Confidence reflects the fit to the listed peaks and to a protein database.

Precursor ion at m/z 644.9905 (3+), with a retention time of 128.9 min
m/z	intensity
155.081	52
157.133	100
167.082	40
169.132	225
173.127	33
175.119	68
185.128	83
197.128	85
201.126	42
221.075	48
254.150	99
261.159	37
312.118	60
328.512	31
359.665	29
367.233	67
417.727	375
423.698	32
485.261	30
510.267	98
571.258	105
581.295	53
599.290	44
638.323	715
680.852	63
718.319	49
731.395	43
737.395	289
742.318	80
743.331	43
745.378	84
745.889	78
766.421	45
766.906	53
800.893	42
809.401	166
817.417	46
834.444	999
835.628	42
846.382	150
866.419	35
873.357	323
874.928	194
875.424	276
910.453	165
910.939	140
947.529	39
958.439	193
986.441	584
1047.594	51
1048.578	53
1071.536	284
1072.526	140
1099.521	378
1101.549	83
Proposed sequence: LAMQEFMILPVGASTFR + a sodium ion in place of a proton (+21.982 Da) (site open) (0.90)
Measured neutral mass: 1931.950 Da
Fragment assignments:
155.081	52	none
157.133	100	a2
167.082	40	none
169.132	225	PV-CO internal
173.127	33	none
175.119	68	y1
185.128	83	b2
197.128	85	PV internal
201.126	42	none
221.075	48	none
254.150	99	PVG internal
261.159	37	none
312.118	60	none
328.512	31	none
359.665	29	none
367.233	67	LPVG internal
417.727	375	y8 2+
423.698	32	none
485.261	30	none
510.267	98	y4
571.258	105	none
581.295	53	y5
599.290	44	none
638.323	715	y6
680.852	63	none
718.319	49	none
731.395	43	none
737.395	289	y7
742.318	80	b6
743.331	43	none
745.378	84	y13 2+
745.889	78	none
766.421	45	none
766.906	53	none
800.893	42	y14-NH3 2+
809.401	166	y14 2+
817.417	46	y8-NH3
834.444	999	y8
835.628	42	none
846.382	150	none
866.419	35	y15-NH3 2+
873.357	323	b7
874.928	194	y15 2+
875.424	276	y15 2+ isotope
910.453	165	y16 2+
910.939	140	none
947.529	39	y9
958.439	193	none
986.441	584	b8
1047.594	51	none
1048.578	53	none
1071.536	284	a9
1072.526	140	none
1099.521	378	b9
1101.549	83	none

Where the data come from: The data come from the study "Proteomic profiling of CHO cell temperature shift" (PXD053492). Source organism: Cricetulus griseus. Sample details: strain: CHO-K1 (monoclonal antibody producing); material: cells; medium: SFM-II; treatment: temperature shift to 31 °C. Protease: trypsin. Fragmentation: HCD; instrument: Orbitrap Eclipse.